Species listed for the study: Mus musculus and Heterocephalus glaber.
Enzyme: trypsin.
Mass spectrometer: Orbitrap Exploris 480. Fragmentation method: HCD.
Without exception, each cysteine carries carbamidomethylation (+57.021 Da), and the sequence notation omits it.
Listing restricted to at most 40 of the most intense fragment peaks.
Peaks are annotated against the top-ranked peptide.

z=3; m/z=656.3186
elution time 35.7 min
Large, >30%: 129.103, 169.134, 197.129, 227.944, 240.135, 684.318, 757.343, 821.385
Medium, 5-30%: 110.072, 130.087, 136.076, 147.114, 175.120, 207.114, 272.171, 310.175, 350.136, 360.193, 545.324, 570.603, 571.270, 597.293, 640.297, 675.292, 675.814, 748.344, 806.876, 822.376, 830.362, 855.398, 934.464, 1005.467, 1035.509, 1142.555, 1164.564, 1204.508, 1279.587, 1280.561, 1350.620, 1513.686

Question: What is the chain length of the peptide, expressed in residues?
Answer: Its length is 18 residues.

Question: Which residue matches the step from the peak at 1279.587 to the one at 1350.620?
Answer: Here the gap is 71.033, a match for alanine (A) with its residue mass of 71.037.

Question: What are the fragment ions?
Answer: 147.114 (y1 +K) | 310.175 (y2 +Y) | 597.293 (y5 +TGE) | 684.318 (y6 +S) | 821.385 (y7 +H) | 934.464 (y8 +L) | 1035.509 (y9 +T) | 1164.564 (y10 +E) | 1279.587 (y11 +D) | 640.297 (y11++) | 1350.620 (y12 +A) | 675.814 (y12++) | 1513.686 (y13 +Y) | 757.343 (y13++) | 806.876 (y14++ +V) | 855.398 (y15++ +P) | 570.603 (y15+++) | 129.103 (y1-H2O) | 130.087 (y1-NH3) | 748.344 (y13-H2O++) | 240.135 (b3-H2O) | 169.134 (int(VP-CO)) | 197.129 (int(VP)) | 350.136 (int(YAD)) | 360.193 (int(PVY)) | 110.072 (immonium H) | 136.076 (immonium Y)

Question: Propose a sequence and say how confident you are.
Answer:
1. ASVPVYADETLHSTGEYK (confidence 0.99)